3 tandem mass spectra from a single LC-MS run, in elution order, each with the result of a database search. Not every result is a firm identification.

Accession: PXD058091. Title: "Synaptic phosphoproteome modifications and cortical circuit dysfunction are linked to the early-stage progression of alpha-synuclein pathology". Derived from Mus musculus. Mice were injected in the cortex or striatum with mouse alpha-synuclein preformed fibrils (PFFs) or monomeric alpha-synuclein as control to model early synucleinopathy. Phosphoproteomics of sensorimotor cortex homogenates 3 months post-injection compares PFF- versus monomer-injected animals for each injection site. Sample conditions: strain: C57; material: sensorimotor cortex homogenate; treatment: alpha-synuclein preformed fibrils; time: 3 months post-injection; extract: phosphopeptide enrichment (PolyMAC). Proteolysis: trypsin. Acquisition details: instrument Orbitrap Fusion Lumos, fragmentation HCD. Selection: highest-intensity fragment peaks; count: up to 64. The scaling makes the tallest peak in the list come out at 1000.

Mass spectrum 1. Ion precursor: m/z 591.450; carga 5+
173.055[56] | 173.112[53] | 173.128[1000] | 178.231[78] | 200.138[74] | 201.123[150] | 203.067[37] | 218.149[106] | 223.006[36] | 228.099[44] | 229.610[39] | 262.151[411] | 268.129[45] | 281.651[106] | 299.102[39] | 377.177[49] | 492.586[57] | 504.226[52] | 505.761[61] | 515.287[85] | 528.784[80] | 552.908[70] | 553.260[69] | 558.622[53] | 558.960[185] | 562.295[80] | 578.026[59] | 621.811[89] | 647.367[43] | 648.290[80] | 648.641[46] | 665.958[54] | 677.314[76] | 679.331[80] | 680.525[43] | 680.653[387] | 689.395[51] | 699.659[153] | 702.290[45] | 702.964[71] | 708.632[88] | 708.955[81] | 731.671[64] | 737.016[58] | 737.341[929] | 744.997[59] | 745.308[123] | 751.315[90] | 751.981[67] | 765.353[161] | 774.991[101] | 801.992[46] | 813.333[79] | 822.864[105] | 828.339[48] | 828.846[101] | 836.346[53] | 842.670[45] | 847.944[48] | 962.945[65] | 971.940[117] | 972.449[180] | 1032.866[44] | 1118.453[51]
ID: SLNGGSDAQESNHPQHN(deam)GDSNEDGKDSR (prob. 0.70); alternatively SLN(deam)GGSDAQESNHPQHNGDSNEDGKDSR (prob. 0.10); alternatively another sequence or form (prob. 0.20)
Marked peaks (first sequence): a2 173.128 | b2 201.123 | y2 262.151 | y5^2 281.651 | y3 377.177 | y9^2 504.226 | y15^3 552.908 | y5 562.295 | y6 677.314 | y19^3 708.632 | y20^3 751.315 | y21^3 774.991 | y22^3 813.333 | y15^2 828.846

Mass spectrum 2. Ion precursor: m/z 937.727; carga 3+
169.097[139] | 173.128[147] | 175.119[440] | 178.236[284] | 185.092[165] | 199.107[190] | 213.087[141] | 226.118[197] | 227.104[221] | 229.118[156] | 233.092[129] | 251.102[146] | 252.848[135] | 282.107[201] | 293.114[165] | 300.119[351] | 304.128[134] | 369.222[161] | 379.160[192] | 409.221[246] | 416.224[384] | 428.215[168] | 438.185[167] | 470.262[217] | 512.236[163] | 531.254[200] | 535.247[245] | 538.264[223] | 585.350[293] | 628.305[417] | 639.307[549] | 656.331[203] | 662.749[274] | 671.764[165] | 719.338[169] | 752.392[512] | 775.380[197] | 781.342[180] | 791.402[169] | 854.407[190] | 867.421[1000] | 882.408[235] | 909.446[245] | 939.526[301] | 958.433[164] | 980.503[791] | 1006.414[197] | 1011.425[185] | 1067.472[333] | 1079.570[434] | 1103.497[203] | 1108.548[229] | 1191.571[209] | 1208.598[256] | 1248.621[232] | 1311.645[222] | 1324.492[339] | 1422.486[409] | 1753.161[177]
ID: PPPQDYES(ph)DDESYEVLDLTEYAR (prob. 0.50); alternatively PPPQDY(ph)ESDDESYEVLDLTEYAR (prob. 0.25); alternatively PPPQDYESDDES(ph)YEVLDLTEYAR (prob. 0.20); alternatively PPPQDYESDDESY(ph)EVLDLTEYAR (prob. 0.05)
Marked peaks (first sequence): y1 175.119 | y3 409.221 | b5 535.247 | y4 538.264 | y5 639.307 | y6 752.392 | y7 867.421 | y8 980.503 | y9 1079.570 | y10-17 1191.571 | y10 1208.598 | b12-18 1422.486

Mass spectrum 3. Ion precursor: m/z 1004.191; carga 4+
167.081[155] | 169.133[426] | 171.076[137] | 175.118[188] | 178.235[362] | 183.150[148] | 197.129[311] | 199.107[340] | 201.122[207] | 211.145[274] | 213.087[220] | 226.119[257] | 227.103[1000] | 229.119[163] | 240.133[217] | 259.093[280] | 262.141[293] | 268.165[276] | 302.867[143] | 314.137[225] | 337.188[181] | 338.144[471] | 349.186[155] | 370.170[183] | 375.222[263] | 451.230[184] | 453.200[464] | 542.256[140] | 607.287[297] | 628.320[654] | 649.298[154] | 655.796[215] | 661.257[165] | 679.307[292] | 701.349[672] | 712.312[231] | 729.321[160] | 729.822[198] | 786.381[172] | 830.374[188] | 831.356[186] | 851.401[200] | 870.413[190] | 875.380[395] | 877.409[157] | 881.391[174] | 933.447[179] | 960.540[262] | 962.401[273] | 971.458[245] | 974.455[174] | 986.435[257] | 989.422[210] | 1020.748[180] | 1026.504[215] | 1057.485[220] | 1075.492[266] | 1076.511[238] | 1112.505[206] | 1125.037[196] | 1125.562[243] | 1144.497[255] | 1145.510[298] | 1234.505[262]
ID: AEHIC(cam)TYSLS(ph)PSELPVASVEKDS(ph)PES(ph)PFEVIIDK (prob. 0.50); alternatively AEHIC(cam)TYSLS(ph)PSELPVAS(ph)VEKDSPES(ph)PFEVIIDK (prob. 0.15); alternatively AEHIC(cam)TYSLSPS(ph)ELPVASVEKDS(ph)PES(ph)PFEVIIDK (prob. 0.10); alternatively AEHIC(cam)TYSLS(ph)PSELPVAS(ph)VEKDS(ph)PESPFEVIIDK (prob. 0.10); alternatively another sequence or form (prob. 0.15)
Marked peaks (first sequence): b4^2 226.119 | y2 262.141 | internal PVA 268.165 | internal PSE 314.137 | b3 338.144 | y3 375.222 | b4 451.230 | y11-98^2 628.320 | b11-18^2 661.257 | b6 712.312 | b13-98^2 729.321 | b13-98^2+i 729.822 | b7 875.380 | y8 960.540 | b8 962.401 | y33^4 986.435 | b9-18 1057.485 | b9 1075.492 | b10-98 1144.497 | b10-98+i 1145.510